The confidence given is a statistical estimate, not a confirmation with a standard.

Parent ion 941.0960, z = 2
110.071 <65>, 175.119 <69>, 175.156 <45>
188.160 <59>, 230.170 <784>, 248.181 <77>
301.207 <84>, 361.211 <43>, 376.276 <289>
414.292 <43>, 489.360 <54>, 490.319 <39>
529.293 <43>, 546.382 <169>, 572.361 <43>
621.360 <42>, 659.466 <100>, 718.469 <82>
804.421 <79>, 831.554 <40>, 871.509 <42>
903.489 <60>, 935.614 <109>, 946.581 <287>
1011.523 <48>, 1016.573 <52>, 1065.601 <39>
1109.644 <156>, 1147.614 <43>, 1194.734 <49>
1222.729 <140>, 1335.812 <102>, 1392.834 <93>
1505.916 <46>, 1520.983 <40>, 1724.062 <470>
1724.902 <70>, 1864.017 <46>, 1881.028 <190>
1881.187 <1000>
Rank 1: [TMT6plex]-MK[TMT6plex]LDYILGLK[TMT6plex] (99%)
Modified residues: a TMT 6/10/11-plex tag on the N-terminus, a TMT 6/10/11-plex tag on K2 and a TMT 6/10/11-plex tag on K10
Intensity explained: 67%
Bonds covered: 9 of 9
Observed mass: 1880.177 Da
Stretches of unproven order: none
Ion assignments: 376.276 y1, 489.360 y2, 546.382 y3, 659.466 y4, 935.614 y6, 1520.983 y9, 361.211 b1, 718.469 b2, 831.554 b3, 946.581 b4, 1109.644 b5, 1222.729 b6, 1335.812 b7, 1392.834 b8, 1505.916 b9, 1194.734 a6, 1881.187 p, 230.170 cleaved tag

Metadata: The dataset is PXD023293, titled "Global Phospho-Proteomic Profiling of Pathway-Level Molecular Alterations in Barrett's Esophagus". Sampled organism(s): Homo sapiens. Conditions of this sample: material: esophageal biopsy; multiplexed: Barrett's esophagus, paired adjacent normal and non-Barrett's control biopsies. Enzymatic digestion was performed using trypsin. The instrument in this experiment was Q Exactive HF-X. These are deconvoluted peaks, so an ion of higher charge, the precursor included, can appear at its 1+ m/z.